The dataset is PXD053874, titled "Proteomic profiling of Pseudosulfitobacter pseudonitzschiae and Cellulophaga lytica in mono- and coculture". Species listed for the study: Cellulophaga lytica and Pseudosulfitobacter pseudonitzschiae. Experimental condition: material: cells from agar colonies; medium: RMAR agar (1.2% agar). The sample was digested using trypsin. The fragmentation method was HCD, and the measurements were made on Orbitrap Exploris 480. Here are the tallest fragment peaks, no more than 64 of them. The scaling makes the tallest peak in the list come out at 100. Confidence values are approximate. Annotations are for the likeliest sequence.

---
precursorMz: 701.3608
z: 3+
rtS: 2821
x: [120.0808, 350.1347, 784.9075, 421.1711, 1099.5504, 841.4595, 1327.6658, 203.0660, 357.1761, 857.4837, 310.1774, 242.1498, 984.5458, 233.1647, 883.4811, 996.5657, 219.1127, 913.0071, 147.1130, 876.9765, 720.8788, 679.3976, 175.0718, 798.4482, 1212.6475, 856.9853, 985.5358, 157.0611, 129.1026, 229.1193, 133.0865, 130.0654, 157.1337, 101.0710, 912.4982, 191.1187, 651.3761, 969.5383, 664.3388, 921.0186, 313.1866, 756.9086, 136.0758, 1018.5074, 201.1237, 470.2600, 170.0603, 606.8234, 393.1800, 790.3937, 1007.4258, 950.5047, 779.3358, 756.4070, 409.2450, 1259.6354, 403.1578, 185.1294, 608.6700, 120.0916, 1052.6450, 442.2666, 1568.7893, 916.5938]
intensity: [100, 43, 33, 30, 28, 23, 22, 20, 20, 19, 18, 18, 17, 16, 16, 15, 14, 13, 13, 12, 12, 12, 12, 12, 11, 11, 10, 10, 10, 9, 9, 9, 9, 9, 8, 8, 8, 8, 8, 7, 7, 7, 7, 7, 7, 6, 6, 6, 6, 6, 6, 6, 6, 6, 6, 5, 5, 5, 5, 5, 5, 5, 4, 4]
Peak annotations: y1 (147.1130) | y2 (310.1774) | y3 (409.2450) | y5 (651.3761) | y6 (798.4482) | y8 (1099.5504) | y9 (1212.6475) | y9(2+) (606.8234) | y10 (1327.6658) | y10(2+) (664.3388) | y11(2+) (720.8788) | y12(2+) (756.4070) | y13(2+) (784.9075) | y14(2+) (841.4595) | y15(2+) (876.9765) | y16(2+) (950.5047) | b2 (203.0660) | b3 (350.1347) | b4 (421.1711) | y1-H2O (129.1026) | b4-H2O (403.1578) | a2 (175.0718) | a4 (393.1800) | int AI-CO (157.1337) | int AI (185.1294) | int FA-CO (191.1187) | int ID-CO (201.1237) | int FA (219.1127) | int ID (229.1193) | int AIG (242.1498) | int AIGA (313.1866) | int GAID (357.1761) | Imm-F (120.0808) | Imm-Y (136.0758) | y12(2+) M+1 (756.9086)
Rank 1: SDFAIGAIDIDWFNKVYK
Probability correct: 0.99
Next best: none
Molecular formula: C100H144N22O28; Precursor error: +4.1 ppm; Bond coverage: 14 of 17; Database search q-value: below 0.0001; Organism: Cellulophaga lytica